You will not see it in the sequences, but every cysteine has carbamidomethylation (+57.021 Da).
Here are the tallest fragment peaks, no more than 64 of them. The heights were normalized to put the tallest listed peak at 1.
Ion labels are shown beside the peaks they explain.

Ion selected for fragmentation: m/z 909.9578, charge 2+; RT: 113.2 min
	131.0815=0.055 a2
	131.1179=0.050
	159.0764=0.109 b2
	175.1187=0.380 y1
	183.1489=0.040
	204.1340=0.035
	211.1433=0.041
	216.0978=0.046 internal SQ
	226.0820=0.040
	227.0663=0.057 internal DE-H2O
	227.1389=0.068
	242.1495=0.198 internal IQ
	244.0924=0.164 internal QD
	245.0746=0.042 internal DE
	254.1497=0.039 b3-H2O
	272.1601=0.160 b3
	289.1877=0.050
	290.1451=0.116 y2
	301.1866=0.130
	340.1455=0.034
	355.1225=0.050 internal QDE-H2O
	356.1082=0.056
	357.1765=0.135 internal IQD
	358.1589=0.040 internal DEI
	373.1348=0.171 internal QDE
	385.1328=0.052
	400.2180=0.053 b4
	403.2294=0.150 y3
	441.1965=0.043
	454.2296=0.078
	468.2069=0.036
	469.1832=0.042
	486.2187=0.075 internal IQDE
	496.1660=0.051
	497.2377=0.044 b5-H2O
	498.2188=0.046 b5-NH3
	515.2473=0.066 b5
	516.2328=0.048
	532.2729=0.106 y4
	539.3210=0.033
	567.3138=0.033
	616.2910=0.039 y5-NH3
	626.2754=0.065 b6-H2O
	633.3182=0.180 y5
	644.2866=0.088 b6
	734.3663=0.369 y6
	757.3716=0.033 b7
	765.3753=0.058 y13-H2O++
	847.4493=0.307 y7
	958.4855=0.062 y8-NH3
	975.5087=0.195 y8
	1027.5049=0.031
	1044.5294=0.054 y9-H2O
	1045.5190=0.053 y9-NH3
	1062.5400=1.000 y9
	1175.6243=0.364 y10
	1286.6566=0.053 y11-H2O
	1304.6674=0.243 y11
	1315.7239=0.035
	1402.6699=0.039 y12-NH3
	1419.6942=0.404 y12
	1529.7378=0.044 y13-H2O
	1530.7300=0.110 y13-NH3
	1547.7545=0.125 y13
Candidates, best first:
  SAIQDEISQLTTEIDR, 99%
Modified residues: none
Elemental formula: C75H127N21O31
Monoisotopic mass: 1817.9007 Da
Share of listed intensity explained: 86%
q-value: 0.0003
Neutral mass: 1817.901 Da
Order taken from the database: S1-A2

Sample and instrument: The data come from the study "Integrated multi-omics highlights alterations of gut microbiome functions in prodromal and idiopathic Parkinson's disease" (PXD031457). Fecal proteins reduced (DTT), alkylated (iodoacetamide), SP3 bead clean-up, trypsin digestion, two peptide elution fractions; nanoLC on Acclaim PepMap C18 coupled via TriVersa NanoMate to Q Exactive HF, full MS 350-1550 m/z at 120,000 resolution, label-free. Enzyme used for proteolysis: trypsin. MS/MS acquired on Q Exactive HF.